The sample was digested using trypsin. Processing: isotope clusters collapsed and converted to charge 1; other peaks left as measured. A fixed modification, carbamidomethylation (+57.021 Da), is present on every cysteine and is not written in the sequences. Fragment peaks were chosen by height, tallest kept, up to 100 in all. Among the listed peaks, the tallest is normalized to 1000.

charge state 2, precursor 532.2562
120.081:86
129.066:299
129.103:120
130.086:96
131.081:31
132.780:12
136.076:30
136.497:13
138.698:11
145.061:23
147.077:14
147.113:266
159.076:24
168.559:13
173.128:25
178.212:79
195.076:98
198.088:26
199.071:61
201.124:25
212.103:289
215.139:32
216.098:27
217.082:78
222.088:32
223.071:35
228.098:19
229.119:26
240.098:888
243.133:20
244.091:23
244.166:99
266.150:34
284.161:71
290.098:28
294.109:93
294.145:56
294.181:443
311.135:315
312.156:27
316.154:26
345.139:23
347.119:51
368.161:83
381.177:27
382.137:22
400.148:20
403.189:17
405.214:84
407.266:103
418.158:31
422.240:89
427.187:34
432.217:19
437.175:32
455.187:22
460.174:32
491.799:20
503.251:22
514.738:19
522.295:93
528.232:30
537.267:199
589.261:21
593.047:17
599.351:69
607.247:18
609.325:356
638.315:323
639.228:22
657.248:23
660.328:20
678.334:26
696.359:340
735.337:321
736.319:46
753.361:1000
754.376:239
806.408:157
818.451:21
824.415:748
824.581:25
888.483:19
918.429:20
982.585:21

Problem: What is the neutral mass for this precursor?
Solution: The m/z less the proton mass (1.00728), all multiplied by 2, is 1062.498 Da.

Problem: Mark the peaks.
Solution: 120.081 -> imm. F; 129.066 -> int AG; 129.103 -> y1-H2O; 130.086 -> y1-NH3; 145.061 -> int GS; 147.113 -> y1; 198.088 -> int AGS-H2O; 201.124 -> int DL-CO; 212.103 -> a2; 216.098 -> int AGS; 222.088 -> b2-H2O; 223.071 -> b2-NH3; 229.119 -> int DL; 240.098 -> b2; 290.098 -> int SSD; 294.109 -> b3-NH3; 294.181 -> y2; 311.135 -> b3; 347.119 -> int GSSD; 368.161 -> b4; 407.266 -> y3; 437.175 -> b5-H2O; 455.187 -> b5; 522.295 -> y4; 609.325 -> y5; 657.248 -> b7; 696.359 -> y6; 806.408 -> y8-H2O; 824.415 -> y8

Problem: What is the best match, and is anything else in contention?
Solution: (pyro)-QQAGSSDLFK
Assignment confidence: 0.99

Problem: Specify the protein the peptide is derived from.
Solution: Protein Gawky isoform X1 (LOC118264424, A0A2H1WL85, Spodoptera frugiperda), residues 935 to 944 (other genes whose proteins hold it: 1).

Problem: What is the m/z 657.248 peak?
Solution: m/z 657.248: b7, the first 7 residues (QQAGSSD), charge 1+.